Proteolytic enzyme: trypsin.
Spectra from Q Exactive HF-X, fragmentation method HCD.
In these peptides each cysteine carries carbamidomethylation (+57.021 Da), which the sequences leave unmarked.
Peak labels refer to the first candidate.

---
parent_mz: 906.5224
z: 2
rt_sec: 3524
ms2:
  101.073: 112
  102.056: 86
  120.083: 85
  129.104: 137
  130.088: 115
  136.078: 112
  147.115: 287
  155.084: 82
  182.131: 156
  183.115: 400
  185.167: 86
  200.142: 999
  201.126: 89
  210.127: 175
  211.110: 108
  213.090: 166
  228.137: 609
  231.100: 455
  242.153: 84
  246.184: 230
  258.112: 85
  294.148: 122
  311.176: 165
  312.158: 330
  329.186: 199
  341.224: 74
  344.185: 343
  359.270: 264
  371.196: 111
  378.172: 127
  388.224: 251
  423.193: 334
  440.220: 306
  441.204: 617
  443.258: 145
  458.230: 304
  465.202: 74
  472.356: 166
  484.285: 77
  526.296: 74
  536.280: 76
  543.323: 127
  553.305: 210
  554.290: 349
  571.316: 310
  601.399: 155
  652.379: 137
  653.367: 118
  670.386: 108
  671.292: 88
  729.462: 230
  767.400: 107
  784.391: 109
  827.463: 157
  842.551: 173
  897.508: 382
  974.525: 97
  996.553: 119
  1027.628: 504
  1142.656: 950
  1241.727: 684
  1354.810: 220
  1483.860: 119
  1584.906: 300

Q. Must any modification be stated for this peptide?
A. No reportable modification.

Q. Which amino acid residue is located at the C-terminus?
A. K = lysine.

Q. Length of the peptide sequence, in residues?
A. Number of residues: 16.

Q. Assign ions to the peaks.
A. y1 (147.12), y2 (246.18), y3 (359.27), y4 (472.36), y5 (601.40), y6 (729.46), y7 (842.55), y9 (1027.63), y10 (1142.66), y11 (1241.73), y12 (1354.81), y13 (1483.86), y14 (1584.91), b2 (228.14), b3 (329.19), b4 (458.23), b5 (571.32), b6 (670.39), y1-H2O (129.10), y1-NH3 (130.09), b2-H2O (210.13), b2-NH3 (211.11), b3-H2O (311.18), b3-NH3 (312.16), b4-H2O (440.22), b4-NH3 (441.20), b5-H2O (553.31), b5-NH3 (554.29), b6-H2O (652.38), b7-H2O (767.40), a1 (101.07), a2 (200.14), a5 (543.32), prec-H2O++ (897.51), int VT-H2O (183.12), int VT (201.13), int TE-H2O (213.09), int TE (231.10), int QI (242.15), int QE (258.11), int TEL (344.19), int IQE (371.20), int VTEL (443.26), int IQEL (484.29), imm E (102.06)

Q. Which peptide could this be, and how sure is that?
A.
  QVTELVDGQIQELLVK	0.99

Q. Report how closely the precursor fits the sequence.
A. We calculate m/z 906.5093, so the error is +14.5 ppm.

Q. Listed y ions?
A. y1, y2, y3, y4, y5, y6, y7, y9, y10, y11, y12, y13 and y14.

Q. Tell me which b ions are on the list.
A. b2, b3, b4, b5 and b6.

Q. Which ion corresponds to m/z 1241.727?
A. m/z 1241.727, ion y11, the last 11 residues (VDGQIQELLVK), charge 1+.